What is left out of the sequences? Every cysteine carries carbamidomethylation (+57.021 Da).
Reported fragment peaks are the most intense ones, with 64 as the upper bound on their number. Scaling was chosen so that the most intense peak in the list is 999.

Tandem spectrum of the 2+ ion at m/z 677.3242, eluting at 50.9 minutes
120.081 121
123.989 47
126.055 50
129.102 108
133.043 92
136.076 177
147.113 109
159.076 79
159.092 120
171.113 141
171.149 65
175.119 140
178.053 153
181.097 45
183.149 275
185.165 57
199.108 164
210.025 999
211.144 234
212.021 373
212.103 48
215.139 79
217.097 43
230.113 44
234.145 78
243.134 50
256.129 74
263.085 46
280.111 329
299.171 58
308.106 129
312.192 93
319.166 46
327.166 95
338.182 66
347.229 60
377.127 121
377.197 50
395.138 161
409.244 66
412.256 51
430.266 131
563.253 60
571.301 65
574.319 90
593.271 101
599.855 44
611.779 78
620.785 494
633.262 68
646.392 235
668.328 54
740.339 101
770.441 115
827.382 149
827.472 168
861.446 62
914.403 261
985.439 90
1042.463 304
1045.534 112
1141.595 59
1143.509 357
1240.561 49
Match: LPTGASSFSEAMR
How sure: 99%
Modifications: none; Theoretical neutral mass: 1352.6395 Da; Share of listed intensity explained: 36%; Backbone bonds with an ion: 9 of 12; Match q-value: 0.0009; Order not fixed by the main ion series: S9-E10, A11-M12
Interpreted peaks: 120.081: Imm-F, 175.119: y1, 183.149: a2, 211.144: b2, 212.103: int TGA-H2O, 230.113: int TGA, 256.129: int PTG, 312.192: b3, 327.166: int PTGA, 377.197: y3, 563.253: y11-H2O(2+), 593.271: y5, 611.779: y12-H2O(2+), 620.785: y12(2+), 668.328: precursor-H2O(2+), 740.339: y6, 914.403: y8, 985.439: y9, 1042.463: y10, 1143.509: y11, 1240.561: y12

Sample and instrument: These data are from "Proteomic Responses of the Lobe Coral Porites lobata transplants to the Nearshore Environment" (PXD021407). Sampled organism(s): Porites lobata. Coral host S9 fraction in 6 M urea, centrifuged to remove zooxanthellae; reduced, alkylated, trypsin-digested; nanoLC C18 (5-35% acetonitrile, 90 min) on Q Exactive, top-20 DDA, triplicate injections, QC every 5th injection. Enzymatic digestion was performed using trypsin. Spectra were recorded on Q Exactive using HCD fragmentation.